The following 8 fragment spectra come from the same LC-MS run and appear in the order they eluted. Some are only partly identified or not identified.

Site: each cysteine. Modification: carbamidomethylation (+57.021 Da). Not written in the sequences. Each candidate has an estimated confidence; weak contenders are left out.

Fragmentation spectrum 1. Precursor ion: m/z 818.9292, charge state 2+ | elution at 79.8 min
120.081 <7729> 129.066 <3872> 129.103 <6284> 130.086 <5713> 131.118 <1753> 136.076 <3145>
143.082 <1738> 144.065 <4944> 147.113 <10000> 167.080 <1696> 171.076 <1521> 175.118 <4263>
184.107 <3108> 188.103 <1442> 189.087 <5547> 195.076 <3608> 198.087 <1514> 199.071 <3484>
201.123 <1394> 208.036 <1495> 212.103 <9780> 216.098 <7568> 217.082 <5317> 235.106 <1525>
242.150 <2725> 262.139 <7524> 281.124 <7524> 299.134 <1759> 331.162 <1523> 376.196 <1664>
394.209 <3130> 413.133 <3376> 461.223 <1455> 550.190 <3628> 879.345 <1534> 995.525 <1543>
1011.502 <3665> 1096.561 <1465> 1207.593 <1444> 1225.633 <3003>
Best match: NPSLLTPEVH[Oxidation]ASLDK 20% / NPSLLTP[Oxidation]EVHASLDK 15%
The peaks do not settle the modification site.
Assignments (first sequence): 147.113 is y(1), 262.139 is y(2), 1011.502 is y(9), 1225.633 is y(11), 212.103 is b(2), 299.134 is b(3), 129.103 is y(1)-H2O, 130.086 is y(1)-NH3, 195.076 is b(2)-NH3, 281.124 is b(3)-H2O, 394.209 is b(4)-H2O, 184.107 is a(2), 201.123 is int(SL)

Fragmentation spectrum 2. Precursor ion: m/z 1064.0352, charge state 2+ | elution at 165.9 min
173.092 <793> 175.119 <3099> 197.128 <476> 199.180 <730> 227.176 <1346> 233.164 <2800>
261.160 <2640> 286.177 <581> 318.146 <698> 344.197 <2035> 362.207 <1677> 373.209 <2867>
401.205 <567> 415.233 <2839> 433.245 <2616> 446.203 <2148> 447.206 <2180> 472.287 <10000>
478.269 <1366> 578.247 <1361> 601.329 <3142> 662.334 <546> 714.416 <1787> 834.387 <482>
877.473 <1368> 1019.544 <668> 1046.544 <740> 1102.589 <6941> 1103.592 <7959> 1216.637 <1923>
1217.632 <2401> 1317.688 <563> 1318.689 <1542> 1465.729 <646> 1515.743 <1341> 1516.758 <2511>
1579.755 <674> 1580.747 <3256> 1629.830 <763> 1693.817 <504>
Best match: FITAIDM[Oxidation]TNPQYLEPLSR isolated at M+2 95%
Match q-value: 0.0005 | Order not fixed by the main ion series: F1-I2, D6-M7, P10-Q11, P15-S17
Assignments: 175.119 is y(1), 472.287 is y(4), 601.329 is y(5), 714.416 is y(6), 877.473 is y(7), 1102.589 is y(9), 1216.637 is y(10), 1317.688 is y(11), 1579.755 is y(13), 261.160 is b(2), 362.207 is b(3), 433.245 is b(4), 1515.743 is y(13)-CH4SO, 344.197 is b(3)-H2O, 415.233 is b(4)-H2O, 233.164 is a(2), 173.092 is int(TA), 286.177 is int(ITA), 401.205 is int(TAID), 1103.592 is y(9) isotope, 1217.632 is y(10) isotope, 1318.689 is y(11) isotope, 1516.758 is y(13)-CH4SO isotope, 1580.747 is y(13) isotope

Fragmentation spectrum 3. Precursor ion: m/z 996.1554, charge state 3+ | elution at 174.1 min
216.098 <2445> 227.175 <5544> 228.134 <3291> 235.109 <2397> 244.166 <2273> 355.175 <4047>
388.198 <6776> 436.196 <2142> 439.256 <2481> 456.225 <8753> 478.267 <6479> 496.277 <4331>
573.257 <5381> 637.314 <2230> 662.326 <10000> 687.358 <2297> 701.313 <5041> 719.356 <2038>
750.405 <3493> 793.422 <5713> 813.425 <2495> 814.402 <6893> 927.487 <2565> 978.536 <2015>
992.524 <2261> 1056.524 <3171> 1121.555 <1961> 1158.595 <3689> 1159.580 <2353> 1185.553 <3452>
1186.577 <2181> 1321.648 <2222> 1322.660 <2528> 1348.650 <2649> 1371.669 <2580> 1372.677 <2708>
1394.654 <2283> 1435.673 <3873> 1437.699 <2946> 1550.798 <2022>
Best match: VVN[Deamidated]GLAQHFLNENLSYEEIIQHM[Oxidation]NR isolated at M+1 65% / VVNGLAQHFLN[Deamidated]ENLSYEEIIQHM[Oxidation]NR isolated at M+1 10% / VVNGLAQHFLNEN[Deamidated]LSYEEIIQHM[Oxidation]NR isolated at M+1 5%
Assignments (first sequence): 436.196 is y(3), 573.257 is y(4), 701.313 is y(5), 814.402 is y(6), 927.487 is y(7), 1056.524 is y(8), 1185.553 is y(9), 1348.650 is y(10), 1435.673 is y(11), 662.326 is b(12)++, 1437.699 is b(13), 719.356 is b(13)++, 1550.798 is b(14), 637.314 is y(5)-CH4SO, 992.524 is y(8)-CH4SO, 1371.669 is y(11)-CH4SO, 1372.677 is y(11)-CH4SO isotope

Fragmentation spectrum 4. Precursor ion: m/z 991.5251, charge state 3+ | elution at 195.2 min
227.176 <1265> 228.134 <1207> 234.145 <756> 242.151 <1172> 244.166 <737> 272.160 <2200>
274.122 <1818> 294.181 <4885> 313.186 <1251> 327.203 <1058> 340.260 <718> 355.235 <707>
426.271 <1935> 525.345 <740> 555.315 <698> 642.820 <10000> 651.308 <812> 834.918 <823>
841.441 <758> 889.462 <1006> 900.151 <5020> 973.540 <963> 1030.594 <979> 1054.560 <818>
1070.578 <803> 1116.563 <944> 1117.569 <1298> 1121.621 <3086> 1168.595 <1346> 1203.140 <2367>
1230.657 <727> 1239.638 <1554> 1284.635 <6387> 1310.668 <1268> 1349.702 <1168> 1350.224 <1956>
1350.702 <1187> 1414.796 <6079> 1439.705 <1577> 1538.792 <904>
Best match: LCPPVPGQLLLDAVVDPPRPGEPSYER isolated at M+1 60%
Assignments: 651.308 is y(5), 1284.635 is y(11), 642.820 is y(11)++, 834.918 is y(15)++, 1203.140 is y(22)++, 1349.702 is y(25)++, 274.122 is b(2), 1117.569 is y(20)-NH3++, 294.181 is int(PPV), 340.260 is int(LLL), 355.235 is int(QLL)

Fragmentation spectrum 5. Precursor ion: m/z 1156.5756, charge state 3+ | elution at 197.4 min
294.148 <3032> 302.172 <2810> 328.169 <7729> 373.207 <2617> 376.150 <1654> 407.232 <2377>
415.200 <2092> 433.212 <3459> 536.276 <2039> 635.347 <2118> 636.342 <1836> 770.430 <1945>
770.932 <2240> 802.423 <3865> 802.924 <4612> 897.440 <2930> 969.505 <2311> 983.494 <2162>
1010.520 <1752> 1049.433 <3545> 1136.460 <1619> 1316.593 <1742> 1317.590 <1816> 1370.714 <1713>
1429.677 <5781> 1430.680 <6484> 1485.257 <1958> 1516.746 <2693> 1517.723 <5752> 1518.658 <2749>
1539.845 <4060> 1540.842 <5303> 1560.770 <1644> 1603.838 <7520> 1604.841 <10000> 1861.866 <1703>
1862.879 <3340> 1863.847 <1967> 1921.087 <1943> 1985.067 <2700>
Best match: MTISPDYAYGSTGHPGIIPPNATLIFDVELM[Oxidation]K isolated at M+3 55% / MTISPDYAYGSTGHPGIIPPN[Deamidated]ATLIFDVELM[Oxidation]K isolated at M+2 30%
The 1 Da shift has two readings: isotope or deamidation.
Assignments (first sequence): 294.148 is y(2), 407.232 is y(3), 536.276 is y(4), 635.347 is y(5), 897.440 is y(7), 1010.520 is y(8), 1603.838 is y(14), 802.423 is y(14)++, 1516.746 is y(28)++, 433.212 is b(4), 1861.866 is b(18), 1539.845 is y(14)-CH4SO, 328.169 is b(3)-H2O, 415.200 is b(4)-H2O, 302.172 is int(TIS), 376.150 is int(PDY), 802.924 is y(14)++ isotope, 1540.842 is y(14)-CH4SO isotope, 1604.841 is y(14) isotope, 1862.879 is b(18) isotope

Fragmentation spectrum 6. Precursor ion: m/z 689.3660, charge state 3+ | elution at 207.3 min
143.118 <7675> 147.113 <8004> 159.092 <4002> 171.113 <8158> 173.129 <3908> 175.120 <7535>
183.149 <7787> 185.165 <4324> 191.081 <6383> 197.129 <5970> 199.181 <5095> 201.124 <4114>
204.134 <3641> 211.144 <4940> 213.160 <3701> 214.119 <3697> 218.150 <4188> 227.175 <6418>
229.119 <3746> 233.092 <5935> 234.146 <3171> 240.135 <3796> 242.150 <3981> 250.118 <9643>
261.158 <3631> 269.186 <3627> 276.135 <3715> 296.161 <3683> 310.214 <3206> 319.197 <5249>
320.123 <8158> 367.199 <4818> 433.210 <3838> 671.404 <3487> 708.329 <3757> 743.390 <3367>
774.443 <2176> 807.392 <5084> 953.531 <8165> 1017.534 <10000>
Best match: DGFLLFQQVPLVEIDGM[Oxidation]K isolated at M+1 80%
Assignments: 147.113 is y(1), 708.329 is y(6), 807.392 is y(7), 1017.534 is y(9), 320.123 is b(3), 433.210 is b(4), 743.390 is y(7)-CH4SO, 953.531 is y(9)-CH4SO

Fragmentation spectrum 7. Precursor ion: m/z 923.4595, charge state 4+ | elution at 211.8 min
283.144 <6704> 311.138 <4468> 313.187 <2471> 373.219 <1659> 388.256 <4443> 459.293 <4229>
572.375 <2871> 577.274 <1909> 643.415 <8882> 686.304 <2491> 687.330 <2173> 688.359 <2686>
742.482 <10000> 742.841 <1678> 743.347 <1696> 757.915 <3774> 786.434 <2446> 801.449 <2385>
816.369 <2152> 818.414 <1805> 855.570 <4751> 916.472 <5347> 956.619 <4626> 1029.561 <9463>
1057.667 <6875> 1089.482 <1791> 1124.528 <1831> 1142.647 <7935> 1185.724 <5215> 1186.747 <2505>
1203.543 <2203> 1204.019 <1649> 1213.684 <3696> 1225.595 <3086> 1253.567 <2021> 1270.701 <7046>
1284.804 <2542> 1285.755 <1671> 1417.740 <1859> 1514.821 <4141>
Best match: YFVSSGSVSVHADSTVQVLAEEAVTMDM[Oxidation]LDLATAK isolated at M+3 35% / YFVSSGSVSVHADSTVQVLAEEAVTM[Oxidation]DMLDLATAK isolated at M+3 25%
The peaks do not settle the modification site.
Assignments (first sequence): 1124.528 is y(10), 1225.595 is y(11), 311.138 is b(2), 283.144 is a(2)

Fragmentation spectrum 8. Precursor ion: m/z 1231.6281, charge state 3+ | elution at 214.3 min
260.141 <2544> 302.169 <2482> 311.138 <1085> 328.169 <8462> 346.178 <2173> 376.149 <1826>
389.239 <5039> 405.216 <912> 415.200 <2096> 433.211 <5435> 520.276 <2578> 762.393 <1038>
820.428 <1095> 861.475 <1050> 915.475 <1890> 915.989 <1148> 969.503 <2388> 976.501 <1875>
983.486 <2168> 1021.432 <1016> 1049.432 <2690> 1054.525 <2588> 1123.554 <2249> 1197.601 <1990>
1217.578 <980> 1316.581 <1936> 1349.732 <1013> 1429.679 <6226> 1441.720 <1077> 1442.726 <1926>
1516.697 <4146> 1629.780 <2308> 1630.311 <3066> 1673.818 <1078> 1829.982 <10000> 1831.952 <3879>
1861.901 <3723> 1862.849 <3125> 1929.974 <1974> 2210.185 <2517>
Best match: MTISPDYAYGSTGHPGIIPPNATLIFDVELMKLE isolated at M+2 85%
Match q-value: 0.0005 | Order not fixed by the main ion series: M1-I3, P5-H14, P15-I18, P19-T23, E29-L30, K32-E34
Assignments: 389.239 is y(3), 520.276 is y(4), 762.393 is y(6), 861.475 is y(7), 976.501 is y(8), 1123.554 is y(9), 1349.732 is y(11), 1829.982 is y(16), 915.475 is y(16)++, 2210.185 is y(20), 346.178 is b(3), 433.211 is b(4), 1861.901 is b(18), 328.169 is b(3)-H2O, 415.200 is b(4)-H2O, 405.216 is a(4), 260.141 is int(MK), 302.169 is int(TIS), 376.149 is int(PDY)

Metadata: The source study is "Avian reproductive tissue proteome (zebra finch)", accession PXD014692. The sample under study is from Taeniopygia guttata. The sample: run type: fraction series; extract: RIPA buffer protein extract, SDS-PAGE in-gel tryptic digest. Peptides were produced with trypsin as the protease. Fragmentation by HCD; spectra measured on Q Exactive.